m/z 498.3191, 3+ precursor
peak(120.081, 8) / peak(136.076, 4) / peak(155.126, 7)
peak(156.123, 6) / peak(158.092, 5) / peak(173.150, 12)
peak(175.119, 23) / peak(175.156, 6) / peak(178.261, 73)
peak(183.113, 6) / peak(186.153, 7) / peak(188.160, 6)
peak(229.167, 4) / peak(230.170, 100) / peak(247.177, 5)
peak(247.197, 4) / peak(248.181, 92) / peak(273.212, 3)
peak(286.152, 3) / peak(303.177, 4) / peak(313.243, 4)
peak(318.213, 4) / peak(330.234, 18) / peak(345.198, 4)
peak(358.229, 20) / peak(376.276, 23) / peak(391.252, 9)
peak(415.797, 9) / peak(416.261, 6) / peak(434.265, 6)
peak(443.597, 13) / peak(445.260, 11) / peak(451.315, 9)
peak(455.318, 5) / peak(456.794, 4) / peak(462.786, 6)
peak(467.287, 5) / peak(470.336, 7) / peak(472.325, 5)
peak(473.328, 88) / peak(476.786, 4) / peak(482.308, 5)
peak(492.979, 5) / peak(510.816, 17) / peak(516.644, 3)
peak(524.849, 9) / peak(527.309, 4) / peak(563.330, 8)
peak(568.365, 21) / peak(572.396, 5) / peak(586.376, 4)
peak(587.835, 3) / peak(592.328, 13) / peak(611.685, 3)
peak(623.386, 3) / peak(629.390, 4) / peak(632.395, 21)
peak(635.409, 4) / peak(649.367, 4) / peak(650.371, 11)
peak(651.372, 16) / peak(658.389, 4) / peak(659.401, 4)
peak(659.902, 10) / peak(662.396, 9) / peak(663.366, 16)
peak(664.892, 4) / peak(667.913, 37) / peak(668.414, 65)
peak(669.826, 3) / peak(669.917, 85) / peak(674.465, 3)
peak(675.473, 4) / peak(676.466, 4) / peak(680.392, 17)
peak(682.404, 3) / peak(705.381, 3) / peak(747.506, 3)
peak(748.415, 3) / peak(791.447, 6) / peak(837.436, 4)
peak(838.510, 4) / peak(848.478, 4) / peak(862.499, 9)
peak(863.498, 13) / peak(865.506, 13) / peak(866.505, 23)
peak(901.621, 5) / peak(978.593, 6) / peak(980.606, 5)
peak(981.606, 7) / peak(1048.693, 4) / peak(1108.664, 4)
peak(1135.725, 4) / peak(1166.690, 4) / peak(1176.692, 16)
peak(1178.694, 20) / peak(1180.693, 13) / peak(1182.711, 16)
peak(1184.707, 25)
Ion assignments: 230.170 = tag ion, 473.328 = y2+, 376.276 = y1+, 568.365 = y6++, 358.229 = b1+, 330.234 = a1+, 510.816 = b5++, 663.366 = b4+, 592.328 = b3+, 445.260 = b2+, 451.315 = y4++, 524.849 = y5++, 415.797 = y3++, 120.081 = imm(F), 455.318 = y2-H2O+, 901.621 = y4+, 1135.725 = y6+, 1048.693 = y5+
Putative peptide: (tmt)-QSFAK(tmt)PK(tmt)
Estimated probability: 99%
Mass error: -1.8 ppm
Intensity explained: 30%
Cleavages seen: 6 of 6
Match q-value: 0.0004
Order not fixed by the main ion series: none

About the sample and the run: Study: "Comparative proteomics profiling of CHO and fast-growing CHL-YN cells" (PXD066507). Sample species: Cricetulus griseus. Conditions of this sample: tmt channels: CHO-K1-IgG cells, CHL-YN-IgG cells, lung tissue (triplicates); fraction: 23. For digestion, trypsin was used. The instrument in this experiment was Orbitrap Fusion Lumos; ions were fragmented by HCD.